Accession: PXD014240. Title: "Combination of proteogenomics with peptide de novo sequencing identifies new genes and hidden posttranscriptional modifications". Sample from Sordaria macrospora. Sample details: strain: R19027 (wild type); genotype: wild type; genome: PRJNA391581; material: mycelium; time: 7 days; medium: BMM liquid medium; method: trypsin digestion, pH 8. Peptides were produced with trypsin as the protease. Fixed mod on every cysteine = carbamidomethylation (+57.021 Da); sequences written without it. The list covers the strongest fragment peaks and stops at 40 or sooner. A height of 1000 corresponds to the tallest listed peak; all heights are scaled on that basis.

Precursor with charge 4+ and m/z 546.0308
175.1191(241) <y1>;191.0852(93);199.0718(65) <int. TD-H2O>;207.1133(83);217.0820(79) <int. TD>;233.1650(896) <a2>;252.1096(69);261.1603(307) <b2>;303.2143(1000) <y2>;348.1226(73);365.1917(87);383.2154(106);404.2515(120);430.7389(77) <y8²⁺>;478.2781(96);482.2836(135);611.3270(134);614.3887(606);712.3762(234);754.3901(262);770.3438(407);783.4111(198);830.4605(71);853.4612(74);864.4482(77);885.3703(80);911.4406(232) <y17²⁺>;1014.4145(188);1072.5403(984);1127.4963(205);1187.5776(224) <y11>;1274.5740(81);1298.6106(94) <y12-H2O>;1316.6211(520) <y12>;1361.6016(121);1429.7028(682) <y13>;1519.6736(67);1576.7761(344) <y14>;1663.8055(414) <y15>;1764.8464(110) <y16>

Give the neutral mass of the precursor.
Evaluating 4 × (m/z − 1.00728) gives 2180.094 Da.

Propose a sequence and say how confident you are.
1. FIVGTSFLEDPDRGAGTDKR [almost certain, 99%]
Probably mixed in: NHLLFEVATEVAHR (3+), giving b2 at 252.1096, b3 at 365.1917, y3 at 383.2154, b4 at 478.2781, y4 at 482.2836, y5 at 611.3270, y6 at 712.3762, b6 at 754.3901, y7 at 783.4111, b7 at 853.4612